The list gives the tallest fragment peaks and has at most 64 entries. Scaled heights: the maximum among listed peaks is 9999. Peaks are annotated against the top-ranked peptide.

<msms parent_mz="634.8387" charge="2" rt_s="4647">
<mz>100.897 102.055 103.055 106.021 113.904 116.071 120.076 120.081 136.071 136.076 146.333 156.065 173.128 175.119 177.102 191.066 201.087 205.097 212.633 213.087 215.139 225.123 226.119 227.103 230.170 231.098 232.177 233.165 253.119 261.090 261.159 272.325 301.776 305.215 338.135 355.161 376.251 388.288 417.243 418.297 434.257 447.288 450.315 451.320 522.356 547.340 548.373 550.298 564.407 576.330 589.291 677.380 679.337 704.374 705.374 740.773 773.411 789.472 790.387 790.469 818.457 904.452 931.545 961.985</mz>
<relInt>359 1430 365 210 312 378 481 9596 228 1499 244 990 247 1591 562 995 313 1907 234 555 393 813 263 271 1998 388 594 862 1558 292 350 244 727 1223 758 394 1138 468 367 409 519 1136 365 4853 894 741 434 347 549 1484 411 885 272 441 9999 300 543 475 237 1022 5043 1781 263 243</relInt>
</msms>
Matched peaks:
191.07  y2 +GD
338.14  y3 +F
376.25  b1 +[TMTpro]-A
447.29  b2 +A
576.33  b3 +E
705.37  b4 +E
818.46  b5 +I
931.55  b6 +I
677.38  a4
177.10  int. FG-CO
201.09  int. AE
205.10  int. FG
233.17  int. IF-CO
261.16  int. IF
102.06  Imm-E
120.08  Imm-F
305.22  cleaved tag
Assignment: [TMTpro]-AAEEIIFGD
Match confidence: confident, 99%
Cleavages seen: 7 of 8; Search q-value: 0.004; Stretches of unproven order: G8-D9

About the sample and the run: The origin of the sample is Arabidopsis thaliana. Sample details: material: seedlings; medium: MS solid medium. Protein cleavage by trypsin. Spectra were acquired by HCD fragmentation; the instrument was Q Exactive HF.